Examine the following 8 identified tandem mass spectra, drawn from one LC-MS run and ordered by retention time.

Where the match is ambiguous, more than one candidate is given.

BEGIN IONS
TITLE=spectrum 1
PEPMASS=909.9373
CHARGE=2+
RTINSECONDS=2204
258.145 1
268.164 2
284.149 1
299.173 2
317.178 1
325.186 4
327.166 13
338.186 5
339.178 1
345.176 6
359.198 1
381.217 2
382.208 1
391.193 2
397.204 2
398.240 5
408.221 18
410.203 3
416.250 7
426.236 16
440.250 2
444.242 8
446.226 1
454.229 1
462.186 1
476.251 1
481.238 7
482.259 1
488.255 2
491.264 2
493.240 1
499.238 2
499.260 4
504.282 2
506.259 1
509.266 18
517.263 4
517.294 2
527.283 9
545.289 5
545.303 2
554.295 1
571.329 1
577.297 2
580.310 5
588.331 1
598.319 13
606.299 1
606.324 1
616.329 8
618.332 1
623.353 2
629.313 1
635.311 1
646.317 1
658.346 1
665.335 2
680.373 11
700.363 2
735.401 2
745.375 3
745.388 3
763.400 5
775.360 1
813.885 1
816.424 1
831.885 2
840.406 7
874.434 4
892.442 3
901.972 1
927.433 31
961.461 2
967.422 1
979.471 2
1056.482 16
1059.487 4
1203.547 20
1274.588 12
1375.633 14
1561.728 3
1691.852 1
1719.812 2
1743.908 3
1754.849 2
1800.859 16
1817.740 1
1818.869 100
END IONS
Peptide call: VGTSVTAFESC[+57.0215]GLTAYR
Certainty: very strong, 99%
Close rivals: none close
Calculated monoisotopic mass: 1817.8618 Da
Order taken from the database: L13-A15, Y16-R17
Peak identities: 338.186 -> y2 | 623.353 -> y5 | 680.373 -> y6 | 840.406 -> y7 | 927.433 -> y8 | 1056.482 -> y9 | 1203.547 -> y10 | 1274.588 -> y11 | 1375.633 -> y12 | 1561.728 -> y14 | 831.885 -> y15++ | 1719.812 -> y16 | 258.145 -> b3 | 345.176 -> b4 | 444.242 -> b5 | 545.289 -> b6 | 616.329 -> b7 | 763.400 -> b8 | 892.442 -> b9 | 979.471 -> b10 | 493.240 -> y4-NH3 | 606.324 -> y5-NH3 | 327.166 -> b4-H2O | 426.236 -> b5-H2O | 527.283 -> b6-H2O | 598.319 -> b7-H2O | 745.388 -> b8-H2O | 874.434 -> b9-H2O | 961.461 -> b10-H2O | 416.250 -> a5 | 517.294 -> a6 | 588.331 -> a7 | 735.401 -> a8 | 1818.869 -> p

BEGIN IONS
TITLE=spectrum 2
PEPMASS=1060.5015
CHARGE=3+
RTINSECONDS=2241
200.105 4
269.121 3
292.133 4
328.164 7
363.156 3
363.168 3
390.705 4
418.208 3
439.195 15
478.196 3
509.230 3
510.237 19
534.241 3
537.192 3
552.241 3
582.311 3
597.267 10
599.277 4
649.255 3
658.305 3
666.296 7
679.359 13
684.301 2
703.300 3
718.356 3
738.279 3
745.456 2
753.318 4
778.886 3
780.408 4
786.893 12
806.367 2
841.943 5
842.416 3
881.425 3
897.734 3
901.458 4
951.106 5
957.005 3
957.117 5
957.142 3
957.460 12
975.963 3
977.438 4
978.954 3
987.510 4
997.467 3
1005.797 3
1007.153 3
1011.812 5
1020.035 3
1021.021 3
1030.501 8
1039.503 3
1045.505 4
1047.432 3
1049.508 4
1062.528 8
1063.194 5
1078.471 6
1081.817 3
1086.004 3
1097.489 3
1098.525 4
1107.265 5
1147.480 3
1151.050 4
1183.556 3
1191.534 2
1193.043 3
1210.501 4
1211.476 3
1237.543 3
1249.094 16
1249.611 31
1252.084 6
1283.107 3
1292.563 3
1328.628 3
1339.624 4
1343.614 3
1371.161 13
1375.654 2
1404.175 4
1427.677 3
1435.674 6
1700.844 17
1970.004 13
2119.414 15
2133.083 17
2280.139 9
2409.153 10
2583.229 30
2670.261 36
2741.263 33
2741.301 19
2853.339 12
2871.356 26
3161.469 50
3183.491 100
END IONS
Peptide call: FYQASSSEM[+15.9949]YGLVQHPIQSETTPFYPR
Certainty: very strong, 99%
Close rivals: none close
Calculated monoisotopic mass: 3178.4706 Da
Order taken from the database: F1-Y2, L12-V13, P16-T21, F24-R27
Peak identities: 582.311 -> y4 | 679.359 -> y5 | 780.408 -> y6 | 390.705 -> y6++ | 718.356 -> y12++ | 786.893 -> y13++ | 1700.844 -> y14 | 957.005 -> y16++ | 1970.004 -> y17 | 2133.083 -> y18 | 2280.139 -> y19 | 2409.153 -> y20 | 2583.229 -> y22 | 2670.261 -> y23 | 2741.301 -> y24 | 1371.161 -> y24++ | 957.117 -> y25+++ | 439.195 -> b3 | 510.237 -> b4 | 597.267 -> b5 | 684.301 -> b6 | 418.208 -> y3-NH3 | 842.416 -> y14-NH3++ | 1283.107 -> y22-H2O++ | 666.296 -> b6-H2O | 753.318 -> b7-H2O | 1191.534 -> b21-H2O++ | 363.168 -> int(YQA) | 957.460 -> y25+++ 13C

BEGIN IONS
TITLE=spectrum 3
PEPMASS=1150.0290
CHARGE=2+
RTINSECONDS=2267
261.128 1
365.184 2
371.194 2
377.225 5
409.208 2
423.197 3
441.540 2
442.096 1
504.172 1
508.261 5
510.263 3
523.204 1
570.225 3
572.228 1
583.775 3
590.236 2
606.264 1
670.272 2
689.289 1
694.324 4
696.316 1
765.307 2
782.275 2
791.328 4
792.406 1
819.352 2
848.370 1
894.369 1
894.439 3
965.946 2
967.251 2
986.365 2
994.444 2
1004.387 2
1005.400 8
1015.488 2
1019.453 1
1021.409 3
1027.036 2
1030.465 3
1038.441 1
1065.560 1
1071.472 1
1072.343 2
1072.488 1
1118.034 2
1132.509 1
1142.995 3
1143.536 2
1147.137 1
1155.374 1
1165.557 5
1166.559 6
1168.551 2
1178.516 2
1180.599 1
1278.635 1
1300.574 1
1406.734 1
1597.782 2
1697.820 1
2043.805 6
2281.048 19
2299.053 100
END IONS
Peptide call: QLESM[+15.9949]GETELPSSTVGEMVMK
Certainty: strong, 90%
Close rivals: none close
Calculated monoisotopic mass: 2298.0429 Da
Order taken from the database: Q1-E3, S4-E7, T8-E9, P11-S13, T14-V15, G16-E17, V19-K21
Peak identities: 377.225 -> y3 | 508.261 -> y4 | 694.324 -> y6 | 894.439 -> y8 | 1165.557 -> y11 | 1278.635 -> y12 | 371.194 -> b3 | 791.328 -> b7 | 1021.409 -> b9 | 261.128 -> y2-NH3 | 1004.387 -> b9-NH3 | 1300.574 -> b12-H2O | 1118.034 -> p-CH4SO++ | 2299.053 -> p | 1166.559 -> y11 13C

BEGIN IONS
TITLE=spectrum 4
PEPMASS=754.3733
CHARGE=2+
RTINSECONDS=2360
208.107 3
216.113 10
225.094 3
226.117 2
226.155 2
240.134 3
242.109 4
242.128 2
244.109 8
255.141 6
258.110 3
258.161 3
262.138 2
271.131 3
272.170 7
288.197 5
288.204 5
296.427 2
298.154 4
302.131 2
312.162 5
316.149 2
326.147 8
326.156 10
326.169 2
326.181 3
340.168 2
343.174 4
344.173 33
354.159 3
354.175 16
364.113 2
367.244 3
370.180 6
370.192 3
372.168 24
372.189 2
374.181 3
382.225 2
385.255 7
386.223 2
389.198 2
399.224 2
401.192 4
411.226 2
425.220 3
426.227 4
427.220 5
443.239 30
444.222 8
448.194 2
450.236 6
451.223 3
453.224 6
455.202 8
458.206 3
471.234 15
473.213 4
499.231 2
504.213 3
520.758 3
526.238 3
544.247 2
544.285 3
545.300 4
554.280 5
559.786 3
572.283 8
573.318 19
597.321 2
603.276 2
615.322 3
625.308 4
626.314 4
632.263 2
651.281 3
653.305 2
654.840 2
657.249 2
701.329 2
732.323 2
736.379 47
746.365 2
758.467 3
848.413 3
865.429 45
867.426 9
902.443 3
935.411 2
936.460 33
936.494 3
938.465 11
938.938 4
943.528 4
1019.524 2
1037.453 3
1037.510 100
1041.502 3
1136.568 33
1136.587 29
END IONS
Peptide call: GAGWVTAEYGMLPR
Certainty: very strong, 99%
Close rivals: none close
Calculated monoisotopic mass: 1506.7289 Da
Order taken from the database: G1-W4, G10-M11, P13-R14
Peak identities: 272.170 -> y2 | 385.255 -> y3 | 573.318 -> y5 | 736.379 -> y6 | 865.429 -> y7 | 936.460 -> y8 | 1037.510 -> y9 | 1136.568 -> y10 | 372.168 -> b4 | 471.234 -> b5 | 572.283 -> b6 | 935.411 -> b9 | 255.141 -> y2-NH3 | 367.244 -> y3-H2O | 559.786 -> y10-H2O++ | 354.159 -> b4-H2O | 453.224 -> b5-H2O | 625.308 -> b7-H2O | 344.173 -> a4 | 443.239 -> a5 | 544.285 -> a6 | 216.113 -> int(GW-CO) | 244.109 -> int(GW) | 343.174 -> int(GWV) | 444.222 -> int(GWVT)

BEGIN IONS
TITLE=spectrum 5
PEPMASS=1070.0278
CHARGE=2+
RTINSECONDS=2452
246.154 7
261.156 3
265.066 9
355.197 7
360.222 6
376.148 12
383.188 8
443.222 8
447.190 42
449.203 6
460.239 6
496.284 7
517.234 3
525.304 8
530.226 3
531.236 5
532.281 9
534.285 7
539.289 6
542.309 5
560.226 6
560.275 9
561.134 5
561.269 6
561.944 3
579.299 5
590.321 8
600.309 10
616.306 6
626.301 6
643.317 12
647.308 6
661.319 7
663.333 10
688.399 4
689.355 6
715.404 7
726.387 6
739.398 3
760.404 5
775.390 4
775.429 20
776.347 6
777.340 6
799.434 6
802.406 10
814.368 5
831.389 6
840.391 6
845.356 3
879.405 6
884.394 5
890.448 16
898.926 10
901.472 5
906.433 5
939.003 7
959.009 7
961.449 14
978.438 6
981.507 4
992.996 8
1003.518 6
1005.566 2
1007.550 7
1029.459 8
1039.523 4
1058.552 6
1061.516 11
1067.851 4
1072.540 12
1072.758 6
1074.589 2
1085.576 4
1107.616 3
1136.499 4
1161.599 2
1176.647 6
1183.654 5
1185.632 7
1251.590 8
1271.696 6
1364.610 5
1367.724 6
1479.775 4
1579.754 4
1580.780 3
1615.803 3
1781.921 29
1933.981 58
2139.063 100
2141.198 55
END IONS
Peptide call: M[+15.9949]DLALTDTTSALDSDTLIAR
Certainty: very strong, 99%
Close rivals: none close
Calculated monoisotopic mass: 2138.0413 Da
Order taken from the database: M1-D2, D15-I18, A19-R20
Peak identities: 246.154 -> y2 | 688.399 -> y6 | 775.429 -> y7 | 890.448 -> y8 | 1003.518 -> y9 | 1074.589 -> y10 | 1161.599 -> y11 | 1579.754 -> y15 | 939.003 -> y18++ | 376.148 -> b3 | 447.190 -> b4 | 560.275 -> b5 | 661.319 -> b6 | 776.347 -> b7 | 978.438 -> b9 | 1136.499 -> b11 | 1364.610 -> b13 | 383.188 -> b4-CH4SO | 643.317 -> b6-H2O | 532.281 -> a5 | 1061.516 -> p-NH3++

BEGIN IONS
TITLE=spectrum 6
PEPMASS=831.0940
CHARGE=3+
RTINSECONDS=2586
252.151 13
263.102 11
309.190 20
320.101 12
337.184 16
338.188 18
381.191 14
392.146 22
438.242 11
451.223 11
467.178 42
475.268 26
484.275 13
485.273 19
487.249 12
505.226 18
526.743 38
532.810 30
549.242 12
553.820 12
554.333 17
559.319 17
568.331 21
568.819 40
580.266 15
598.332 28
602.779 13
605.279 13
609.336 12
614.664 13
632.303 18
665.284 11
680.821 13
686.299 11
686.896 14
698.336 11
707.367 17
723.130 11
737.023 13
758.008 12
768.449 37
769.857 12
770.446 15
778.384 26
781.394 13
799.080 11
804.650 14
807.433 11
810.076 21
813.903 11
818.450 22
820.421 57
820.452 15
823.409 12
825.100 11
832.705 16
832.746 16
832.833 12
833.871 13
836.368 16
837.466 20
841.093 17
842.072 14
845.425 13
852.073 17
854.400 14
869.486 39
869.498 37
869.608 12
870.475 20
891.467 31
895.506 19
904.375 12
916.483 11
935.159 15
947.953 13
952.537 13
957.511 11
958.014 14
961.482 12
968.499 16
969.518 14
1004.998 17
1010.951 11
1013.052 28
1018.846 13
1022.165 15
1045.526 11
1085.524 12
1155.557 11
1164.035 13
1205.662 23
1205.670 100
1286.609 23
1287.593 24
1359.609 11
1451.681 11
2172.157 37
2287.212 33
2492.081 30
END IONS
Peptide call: AYLHLGLTPPAAPPGQAQGALFDEG
Certainty: strong, 90%
Close rivals: none close
Calculated monoisotopic mass: 2490.2543 Da
Order taken from the database: A1-L5, G6-L7, P9-A12, P13-A17, Q18-A20, E24-G25
Peak identities: 467.178 -> y4 | 580.266 -> y5 | 836.368 -> y8 | 1286.609 -> y13 | 598.332 -> b5 | 768.449 -> b7 | 869.486 -> b8 | 1205.670 -> b12 | 1013.052 -> b21++ | 2172.157 -> b22 | 2287.212 -> b23 | 825.100 -> p-H2O+++ | 392.146 -> int(FDE)

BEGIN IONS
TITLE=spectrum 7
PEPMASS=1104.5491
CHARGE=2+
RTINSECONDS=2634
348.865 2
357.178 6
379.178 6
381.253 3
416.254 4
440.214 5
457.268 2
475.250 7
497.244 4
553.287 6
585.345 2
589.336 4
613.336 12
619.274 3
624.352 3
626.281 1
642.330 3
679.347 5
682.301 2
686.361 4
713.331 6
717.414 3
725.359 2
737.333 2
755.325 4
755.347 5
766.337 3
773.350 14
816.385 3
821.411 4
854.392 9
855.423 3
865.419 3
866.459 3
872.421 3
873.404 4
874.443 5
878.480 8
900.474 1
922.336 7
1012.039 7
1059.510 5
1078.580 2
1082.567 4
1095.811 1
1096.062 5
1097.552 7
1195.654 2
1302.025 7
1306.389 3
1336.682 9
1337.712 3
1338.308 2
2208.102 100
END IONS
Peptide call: FTFETFVPGPANEFAHAVAR
Certainty: strong, 90%
Close rivals: none close
Calculated monoisotopic mass: 2207.0800 Da
Order taken from the database: F1-T5, P8-N12, E13-F14, A15-H16, A17-R20
Peak identities: 416.254 -> y4 | 624.352 -> y6 | 900.474 -> y8 | 1336.682 -> y13 | 626.281 -> b5 | 773.350 -> b6 | 872.421 -> b7 | 755.347 -> b6-H2O | 854.392 -> b7-H2O

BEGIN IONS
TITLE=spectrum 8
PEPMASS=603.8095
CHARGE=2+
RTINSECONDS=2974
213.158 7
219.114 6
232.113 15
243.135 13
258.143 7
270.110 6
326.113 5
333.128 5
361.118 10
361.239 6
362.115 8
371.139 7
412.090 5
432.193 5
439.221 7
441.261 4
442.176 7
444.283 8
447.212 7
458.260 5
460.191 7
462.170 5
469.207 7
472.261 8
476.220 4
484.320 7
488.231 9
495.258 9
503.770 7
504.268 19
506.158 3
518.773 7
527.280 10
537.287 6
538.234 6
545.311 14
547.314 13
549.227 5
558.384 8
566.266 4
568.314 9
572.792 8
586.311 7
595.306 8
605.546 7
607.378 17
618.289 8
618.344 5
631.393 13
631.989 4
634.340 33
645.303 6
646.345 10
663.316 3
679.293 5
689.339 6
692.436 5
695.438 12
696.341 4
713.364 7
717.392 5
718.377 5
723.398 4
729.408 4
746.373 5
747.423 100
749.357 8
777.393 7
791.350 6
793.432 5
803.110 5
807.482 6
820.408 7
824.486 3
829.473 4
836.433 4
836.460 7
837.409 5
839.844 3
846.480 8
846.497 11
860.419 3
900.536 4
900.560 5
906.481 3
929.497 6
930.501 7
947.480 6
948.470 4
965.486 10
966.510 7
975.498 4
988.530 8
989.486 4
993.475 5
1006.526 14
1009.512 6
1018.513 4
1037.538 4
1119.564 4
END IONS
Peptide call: AEC[+57.0215]VLSGTLEK
Certainty: very strong, 99%
Close rivals: none close
Calculated monoisotopic mass: 1205.5962 Da
Order taken from the database: A1-E2, G7-K11
Peak identities: 547.314 -> y5 | 634.340 -> y6 | 747.423 -> y7 | 846.497 -> y8 | 1006.526 -> y9 | 503.770 -> y9++ | 361.118 -> b3 | 460.191 -> b4 | 258.143 -> y2-H2O | 729.408 -> y7-H2O | 829.473 -> y8-NH3 | 988.530 -> y9-H2O | 989.486 -> y9-NH3 | 495.258 -> y9-NH3++ | 442.176 -> b4-H2O | 333.128 -> a3 | 432.193 -> a4

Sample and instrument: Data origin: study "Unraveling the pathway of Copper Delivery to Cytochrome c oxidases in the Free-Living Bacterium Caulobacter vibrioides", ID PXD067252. The material is from Caulobacter vibrioides NA1000. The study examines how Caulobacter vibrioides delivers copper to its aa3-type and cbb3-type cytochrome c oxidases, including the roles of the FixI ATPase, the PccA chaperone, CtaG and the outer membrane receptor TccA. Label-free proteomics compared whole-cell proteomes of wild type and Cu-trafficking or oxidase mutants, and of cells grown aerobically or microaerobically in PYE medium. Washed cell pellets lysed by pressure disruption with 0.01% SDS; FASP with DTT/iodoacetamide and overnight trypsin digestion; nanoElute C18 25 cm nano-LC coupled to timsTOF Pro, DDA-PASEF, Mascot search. Sample details: strain: NA1000; material: whole cells. The protein sample was treated with trypsin for digestion. MS instrument: timsTOF Pro.